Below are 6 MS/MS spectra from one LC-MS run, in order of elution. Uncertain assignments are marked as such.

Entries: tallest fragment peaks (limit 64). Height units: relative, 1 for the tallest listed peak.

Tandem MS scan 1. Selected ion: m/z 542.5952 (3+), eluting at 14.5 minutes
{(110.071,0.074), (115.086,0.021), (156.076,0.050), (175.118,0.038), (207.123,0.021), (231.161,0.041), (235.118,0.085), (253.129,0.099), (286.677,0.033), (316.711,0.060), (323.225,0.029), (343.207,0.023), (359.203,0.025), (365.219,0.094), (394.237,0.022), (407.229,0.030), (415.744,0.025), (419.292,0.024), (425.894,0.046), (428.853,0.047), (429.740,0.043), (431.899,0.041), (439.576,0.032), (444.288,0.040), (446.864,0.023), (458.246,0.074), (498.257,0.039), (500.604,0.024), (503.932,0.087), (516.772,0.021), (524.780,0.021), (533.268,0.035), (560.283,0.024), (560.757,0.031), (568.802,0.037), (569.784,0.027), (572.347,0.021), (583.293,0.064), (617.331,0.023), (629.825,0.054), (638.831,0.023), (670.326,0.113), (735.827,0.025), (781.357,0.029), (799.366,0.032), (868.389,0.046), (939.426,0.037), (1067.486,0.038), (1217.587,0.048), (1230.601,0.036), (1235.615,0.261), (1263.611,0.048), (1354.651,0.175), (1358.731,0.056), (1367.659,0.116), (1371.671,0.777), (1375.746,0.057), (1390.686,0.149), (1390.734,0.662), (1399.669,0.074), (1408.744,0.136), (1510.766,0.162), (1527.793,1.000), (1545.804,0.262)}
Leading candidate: (+304.21)-RQAS(+79.97)ESSSRPH (strong)
Explained intensity: 16%; Cleavages seen: 6 of 10; Organism: Mus musculus
Peak labels:
- y6, 670.326
- y2, 253.129
- b4-H3PO4(2+), 365.219
- y2-H2O, 235.118
- immonium H, 110.071
- y5, 583.293
- y1, 156.076
- y8-H3PO4, 868.389
- b5-H3PO4(2+), 429.740
- b1(2+), 231.161
- y10-H3PO4, 1067.486
- b5-NH3, 939.426
- b2-NH3(2+), 286.677
- y7, 799.366
- y7-H2O, 781.357
- b8-H3PO4(2+), 560.283
- b2-NH3, 572.347
- b7-H3PO4(2+), 516.772

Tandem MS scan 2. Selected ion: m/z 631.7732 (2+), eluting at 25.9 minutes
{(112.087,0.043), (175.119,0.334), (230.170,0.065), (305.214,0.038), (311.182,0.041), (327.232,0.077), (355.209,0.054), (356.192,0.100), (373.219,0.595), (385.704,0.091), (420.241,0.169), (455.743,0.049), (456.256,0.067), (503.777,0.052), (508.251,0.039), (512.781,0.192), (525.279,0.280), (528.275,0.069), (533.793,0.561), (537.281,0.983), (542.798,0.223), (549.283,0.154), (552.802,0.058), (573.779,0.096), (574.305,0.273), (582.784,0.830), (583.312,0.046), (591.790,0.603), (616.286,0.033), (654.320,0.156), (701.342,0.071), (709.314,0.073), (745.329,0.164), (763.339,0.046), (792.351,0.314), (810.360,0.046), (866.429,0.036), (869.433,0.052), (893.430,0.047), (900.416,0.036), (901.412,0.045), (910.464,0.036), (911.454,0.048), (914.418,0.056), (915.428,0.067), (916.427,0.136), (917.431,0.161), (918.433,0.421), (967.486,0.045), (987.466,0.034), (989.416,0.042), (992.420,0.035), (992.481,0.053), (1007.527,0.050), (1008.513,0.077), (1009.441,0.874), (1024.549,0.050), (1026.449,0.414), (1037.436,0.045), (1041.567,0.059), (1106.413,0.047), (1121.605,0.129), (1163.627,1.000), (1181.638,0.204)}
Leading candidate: (+304.21)-DEC(+57.02)T(+79.97)PTR (very strong)
Explained intensity: 26%; Cleavages seen: 5 of 6; Organism: Mus musculus
Peak labels:
- precursor-H3PO4(2+), 582.784
- y3, 373.219
- y1, 175.119
- b4-H3PO4, 792.351
- b1, 420.241
- y6-H3PO4, 745.329
- b2, 549.283
- y3-NH3, 356.192
- b3, 709.314
- y4-H3PO4, 456.256
- y3-H2O, 355.209
- immonium R-NH3, 112.087
- intact tag, 305.214
- y5-H3PO4, 616.286

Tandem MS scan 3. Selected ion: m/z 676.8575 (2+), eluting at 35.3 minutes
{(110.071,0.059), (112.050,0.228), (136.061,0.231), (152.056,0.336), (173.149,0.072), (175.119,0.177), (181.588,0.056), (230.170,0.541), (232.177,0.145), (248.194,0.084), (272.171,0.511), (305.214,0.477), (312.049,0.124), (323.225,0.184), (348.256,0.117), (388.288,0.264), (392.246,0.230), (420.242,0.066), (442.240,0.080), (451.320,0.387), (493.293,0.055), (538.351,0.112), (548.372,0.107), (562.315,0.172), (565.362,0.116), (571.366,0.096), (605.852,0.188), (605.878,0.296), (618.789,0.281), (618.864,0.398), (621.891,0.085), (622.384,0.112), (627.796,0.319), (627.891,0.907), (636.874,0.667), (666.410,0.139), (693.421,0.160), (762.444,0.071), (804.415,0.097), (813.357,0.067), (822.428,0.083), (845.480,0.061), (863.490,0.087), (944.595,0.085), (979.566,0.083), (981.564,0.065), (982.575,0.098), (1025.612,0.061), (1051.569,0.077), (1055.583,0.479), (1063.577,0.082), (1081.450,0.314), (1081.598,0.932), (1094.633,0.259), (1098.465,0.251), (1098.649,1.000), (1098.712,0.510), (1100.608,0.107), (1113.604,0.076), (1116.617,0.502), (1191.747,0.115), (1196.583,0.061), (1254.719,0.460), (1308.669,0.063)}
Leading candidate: (+304.21)-STS(+79.97)AGNK(+304.21) (strong)
Explained intensity: 13%; Cleavages seen: 6 of 6; Organism: Mus musculus
Peak labels:
- intact tag, 305.214
- y1, 451.320
- b1, 392.246
- b3-H3PO4, 562.315
- y4, 693.421
- y2, 565.362
- y3, 622.384
- b6-H3PO4, 804.415
- y6-H3PO4, 863.490
- y5-H3PO4, 762.444
- b2, 493.293

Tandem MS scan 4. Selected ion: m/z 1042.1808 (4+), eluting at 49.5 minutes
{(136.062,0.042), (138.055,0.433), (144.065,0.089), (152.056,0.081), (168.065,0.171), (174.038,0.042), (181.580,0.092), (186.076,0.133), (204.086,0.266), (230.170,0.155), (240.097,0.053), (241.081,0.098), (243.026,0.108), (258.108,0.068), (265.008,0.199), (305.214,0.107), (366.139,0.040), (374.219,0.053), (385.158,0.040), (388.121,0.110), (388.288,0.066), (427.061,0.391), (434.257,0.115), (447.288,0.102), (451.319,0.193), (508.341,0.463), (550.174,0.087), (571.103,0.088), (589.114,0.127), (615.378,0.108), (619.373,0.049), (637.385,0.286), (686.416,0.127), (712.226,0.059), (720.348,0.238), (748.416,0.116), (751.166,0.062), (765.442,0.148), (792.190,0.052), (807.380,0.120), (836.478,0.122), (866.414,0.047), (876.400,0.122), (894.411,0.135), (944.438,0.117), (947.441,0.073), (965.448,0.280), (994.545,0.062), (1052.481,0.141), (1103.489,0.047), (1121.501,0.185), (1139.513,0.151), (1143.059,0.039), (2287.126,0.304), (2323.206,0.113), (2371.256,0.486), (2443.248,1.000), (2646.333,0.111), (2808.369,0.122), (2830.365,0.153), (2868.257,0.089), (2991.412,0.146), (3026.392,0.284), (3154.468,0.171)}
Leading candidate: (+304.21)-EGGGDSSASSPTEEEQEQGEM(+15.99)S(+79.97)AC(+57.02)SDEGTAQEGK(+304.21) (very weak) or (+304.21)-EGGGDSSASSPTEEEQEQGEM(+15.99)SAC(+57.02)S(+79.97)DEGTAQEGK(+304.21) (very weak) or (+304.21)-EGGGDSSASSPT(+79.97)EEEQEQGEM(+15.99)SAC(+57.02)SDEGTAQEGK(+304.21) (very weak) or (+304.21)-EGGGDSSASS(+79.97)PTEEEQEQGEM(+15.99)SAC(+57.02)SDEGTAQEGK(+304.21) (very weak)
Organism: Mus musculus
Peak labels under the best match:
- y2, 508.341
- y3, 637.385
- b8, 965.448
- b5, 720.348
- y1, 451.319
- b10-H2O, 1121.501
- b10, 1139.513
- y4, 765.442
- b9, 1052.481
- b7, 894.411
- y5, 836.478
- b7-H2O, 876.400
- b6, 807.380
- y4-NH3, 748.416
- b1, 434.257
- intact tag, 305.214
- b8-H2O, 947.441
- y7, 994.545
- y4-H2O(2+), 374.219
- y3-H2O, 619.373
- a7, 866.414

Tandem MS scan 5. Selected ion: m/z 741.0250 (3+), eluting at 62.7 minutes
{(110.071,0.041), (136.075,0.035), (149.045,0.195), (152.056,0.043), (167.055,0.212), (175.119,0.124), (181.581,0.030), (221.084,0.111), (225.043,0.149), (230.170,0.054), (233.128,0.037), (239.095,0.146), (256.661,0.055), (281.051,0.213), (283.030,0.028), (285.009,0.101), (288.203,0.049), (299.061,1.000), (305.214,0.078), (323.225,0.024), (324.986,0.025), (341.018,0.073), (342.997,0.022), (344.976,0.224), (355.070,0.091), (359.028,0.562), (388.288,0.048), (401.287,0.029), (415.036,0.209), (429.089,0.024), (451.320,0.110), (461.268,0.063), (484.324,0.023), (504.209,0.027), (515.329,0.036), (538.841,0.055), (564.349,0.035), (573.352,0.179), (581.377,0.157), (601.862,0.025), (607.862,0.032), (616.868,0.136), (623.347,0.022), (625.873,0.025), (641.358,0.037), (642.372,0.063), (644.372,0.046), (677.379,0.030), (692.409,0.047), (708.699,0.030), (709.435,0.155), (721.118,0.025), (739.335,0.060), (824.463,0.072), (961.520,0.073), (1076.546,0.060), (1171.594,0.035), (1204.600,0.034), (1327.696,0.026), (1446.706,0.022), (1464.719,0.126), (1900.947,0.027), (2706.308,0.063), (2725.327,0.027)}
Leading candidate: (+304.21)-SS(+79.97)PTPYQDHDQPPVLR (moderate) or (+304.21)-S(+79.97)SPTPYQDHDQPPVLR (very weak)
Peak labels under the best match:
- y5, 581.377
- y6, 709.435
- y12, 1464.719
- y1, 175.119
- intact tag, 305.214
- y8, 961.520
- y7, 824.463
- b2-H3PO4, 461.268
- y9, 1076.546
- b4-H2O, 739.335
- y2, 288.203
- y6-NH3, 692.409
- immonium H, 110.071
- y5-NH3, 564.349
- immonium Y, 136.075
- y10, 1204.600
- y4, 484.324
- y12-H2O, 1446.706

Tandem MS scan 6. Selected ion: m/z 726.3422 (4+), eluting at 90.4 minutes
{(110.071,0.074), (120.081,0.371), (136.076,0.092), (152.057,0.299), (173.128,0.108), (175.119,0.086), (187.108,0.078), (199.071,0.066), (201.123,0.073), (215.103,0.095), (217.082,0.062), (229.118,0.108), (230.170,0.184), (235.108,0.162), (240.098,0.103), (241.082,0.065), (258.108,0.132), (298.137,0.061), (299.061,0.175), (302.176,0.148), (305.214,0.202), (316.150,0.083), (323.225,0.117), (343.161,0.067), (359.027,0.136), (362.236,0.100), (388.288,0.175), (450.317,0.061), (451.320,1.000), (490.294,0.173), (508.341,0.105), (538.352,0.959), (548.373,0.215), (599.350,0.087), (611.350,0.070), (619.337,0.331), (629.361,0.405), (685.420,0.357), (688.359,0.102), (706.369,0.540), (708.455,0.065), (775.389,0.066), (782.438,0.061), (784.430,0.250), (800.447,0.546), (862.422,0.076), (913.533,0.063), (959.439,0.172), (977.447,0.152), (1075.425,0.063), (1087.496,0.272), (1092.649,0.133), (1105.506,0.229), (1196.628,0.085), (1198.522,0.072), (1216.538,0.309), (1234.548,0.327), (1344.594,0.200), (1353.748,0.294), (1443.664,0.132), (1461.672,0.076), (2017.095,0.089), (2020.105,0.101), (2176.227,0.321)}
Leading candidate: (+304.21)-GQESS(+79.97)SDQEQVDVESIDFSK(+304.21) (weak) or (+304.21)-GQESSS(+79.97)DQEQVDVESIDFSK(+304.21) (very weak)
Organism: Mus musculus
Peak labels under the best match:
- y1, 451.320
- y2, 538.352
- y4, 800.447
- b4, 706.369
- immonium F, 120.081
- y3, 685.420
- b3, 619.337
- b9-H3PO4, 1234.548
- b8-H3PO4, 1105.506
- intact tag, 305.214
- b2, 490.294
- internal-FS, 235.108
- b7-H3PO4, 977.447
- internal-QE, 258.108
- internal-SI-CO, 173.128
- internal-VE, 229.118
- internal-QE-H2O, 240.098
- b4-H2O, 688.359
- b1, 362.236
- internal-VD, 215.103
- internal-VES, 316.150
- internal-VD-CO, 187.108
- b6-H3PO4, 862.422
- b11-H3PO4, 1461.672
- internal-SI, 201.123
- y18-NH3(2+), 1198.522
- internal-QVD, 343.161
- internal-ES-H2O, 199.071
- b5-H3PO4, 775.389
- y5, 913.533
- b7, 1075.425
- internal-ES, 217.082
- y4-H2O, 782.438
- internal-VES-H2O, 298.137

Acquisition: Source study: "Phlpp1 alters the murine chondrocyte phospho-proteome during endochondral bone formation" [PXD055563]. The sample was sourced from Mus musculus. Enzyme: trypsin. MS/MS acquired on Orbitrap Fusion Lumos.